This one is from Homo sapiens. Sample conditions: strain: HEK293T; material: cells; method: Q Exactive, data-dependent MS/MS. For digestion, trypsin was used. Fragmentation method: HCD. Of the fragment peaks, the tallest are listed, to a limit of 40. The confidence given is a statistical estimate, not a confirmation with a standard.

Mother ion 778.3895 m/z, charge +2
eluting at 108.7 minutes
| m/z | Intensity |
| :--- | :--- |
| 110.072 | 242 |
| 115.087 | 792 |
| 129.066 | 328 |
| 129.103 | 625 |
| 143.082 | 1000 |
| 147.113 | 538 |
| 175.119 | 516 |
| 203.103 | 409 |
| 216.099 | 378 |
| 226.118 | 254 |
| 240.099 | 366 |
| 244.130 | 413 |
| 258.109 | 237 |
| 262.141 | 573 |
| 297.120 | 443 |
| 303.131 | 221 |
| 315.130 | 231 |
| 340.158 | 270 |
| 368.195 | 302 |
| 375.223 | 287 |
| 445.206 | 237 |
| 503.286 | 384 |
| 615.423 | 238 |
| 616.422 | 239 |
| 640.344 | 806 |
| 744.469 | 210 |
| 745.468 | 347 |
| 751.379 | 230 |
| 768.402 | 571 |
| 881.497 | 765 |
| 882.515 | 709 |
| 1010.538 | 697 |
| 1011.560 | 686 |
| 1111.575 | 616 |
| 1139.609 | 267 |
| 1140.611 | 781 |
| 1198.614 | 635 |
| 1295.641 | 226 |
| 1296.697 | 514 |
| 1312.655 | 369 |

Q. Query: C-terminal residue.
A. Lysine, symbol K.

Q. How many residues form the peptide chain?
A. The peptide is 13 residues long.

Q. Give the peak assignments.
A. 147.113 = y1+, 262.141 = y2+, 375.223 = y3+, 503.286 = y4+, 640.344 = y5+, 768.402 = y6+, 881.497 = y7+, 1010.538 = y8+, 1111.575 = y9+, 1198.614 = y10+, 1312.655 = y11+, 143.082 = b1+, 244.130 = b2+, 445.206 = b4+, 129.103 = y1-H2O+, 751.379 = y6-NH3+, 1295.641 = y11-NH3+, 226.118 = b2-H2O+, 115.087 = a1+, 216.099 = internal-TN, 303.131 = internal-TNS, 110.072 = imm. H

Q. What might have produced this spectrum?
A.
#1 (carb)-VTNSTELQHQLDK, secure, 99%

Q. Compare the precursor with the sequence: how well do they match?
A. The mass error is +0.4 ppm, as the calculated m/z is 778.3892.

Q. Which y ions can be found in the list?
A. y1, y2, y3, y4, y5, y6, y7, y8, y9, y10 and y11.

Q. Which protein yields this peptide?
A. Early endosome antigen 1 (EEA1, Q15075), residues 473 to 485.